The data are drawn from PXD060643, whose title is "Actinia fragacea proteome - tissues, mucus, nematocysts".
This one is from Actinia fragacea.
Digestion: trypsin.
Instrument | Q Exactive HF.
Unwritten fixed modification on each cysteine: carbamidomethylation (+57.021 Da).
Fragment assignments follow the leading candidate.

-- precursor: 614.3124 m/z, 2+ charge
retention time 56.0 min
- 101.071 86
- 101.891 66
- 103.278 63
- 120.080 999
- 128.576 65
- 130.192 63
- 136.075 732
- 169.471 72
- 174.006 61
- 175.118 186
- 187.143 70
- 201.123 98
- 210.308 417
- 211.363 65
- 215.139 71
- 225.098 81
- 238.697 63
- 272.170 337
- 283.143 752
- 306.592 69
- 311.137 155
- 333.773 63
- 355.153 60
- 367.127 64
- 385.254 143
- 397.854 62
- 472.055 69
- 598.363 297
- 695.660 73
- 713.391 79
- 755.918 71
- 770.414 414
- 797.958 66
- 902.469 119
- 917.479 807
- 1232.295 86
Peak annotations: 175.118 y1, 272.170 y2, 385.254 y3, 598.363 y5, 713.391 y6, 770.414 y7, 917.479 y8, 311.137 b2, 283.143 a2, 120.080 imm. F, 136.075 imm. Y
Possible identities:
1. FYFGDNVIPR | confident
Modified residues: none | Elemental formula: C59H82N14O15 | Theoretical neutral mass: 1226.6084 Da | Precursor mass error: +1.5 ppm | Intensity explained: 70% | Cleavages seen: 7 of 9 | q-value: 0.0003 | Protein match: Ribose-phosphate pyrophosphokinase 4-like (LOC116308110, A0A6P8J9A0) | Position in protein: 176-185 | Residues whose order the peaks leave open: F1-Y2, N6-V7